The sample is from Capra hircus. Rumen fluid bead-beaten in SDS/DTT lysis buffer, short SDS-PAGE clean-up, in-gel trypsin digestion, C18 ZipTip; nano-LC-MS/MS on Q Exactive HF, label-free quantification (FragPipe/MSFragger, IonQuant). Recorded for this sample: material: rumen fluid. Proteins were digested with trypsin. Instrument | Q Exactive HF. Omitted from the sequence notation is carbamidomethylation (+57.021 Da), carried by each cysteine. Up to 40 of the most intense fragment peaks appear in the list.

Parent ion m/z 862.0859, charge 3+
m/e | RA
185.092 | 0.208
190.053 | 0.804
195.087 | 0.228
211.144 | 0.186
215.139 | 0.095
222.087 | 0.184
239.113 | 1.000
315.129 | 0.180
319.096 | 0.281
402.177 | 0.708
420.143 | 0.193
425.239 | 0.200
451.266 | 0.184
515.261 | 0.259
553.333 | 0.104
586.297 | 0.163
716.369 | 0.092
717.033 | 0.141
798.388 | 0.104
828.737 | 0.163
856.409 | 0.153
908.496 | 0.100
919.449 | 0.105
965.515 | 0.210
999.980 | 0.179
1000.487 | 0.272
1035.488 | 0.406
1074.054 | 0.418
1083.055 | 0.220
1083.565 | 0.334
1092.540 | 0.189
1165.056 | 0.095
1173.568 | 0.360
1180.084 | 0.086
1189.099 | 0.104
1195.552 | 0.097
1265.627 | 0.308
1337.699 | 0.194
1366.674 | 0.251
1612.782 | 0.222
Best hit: THYIASSNTDKTGENGPFNVYLR (highly likely)
Calculated monoisotopic mass: 2583.2354 Da
Error: +0.2 ppm
Bond coverage: 9 of 22
Stretches of unproven order: T1-H2, S6-K11, G13-N15, P17-V20, Y21-R23
Assigned peaks: 239.113 is b2, 402.177 is b3, 451.266 is y3, 515.261 is b4, 586.297 is b5, 856.409 is precursor-NH3 3+, 908.496 is y7, 965.515 is y8, 999.980 is y18 2+, 1000.487 is y18 2+ M+1, 1035.488 is y19 2+, 1165.056 is y21-NH3 2+, 1173.568 is y21 2+, 1265.627 is y11, 1366.674 is y12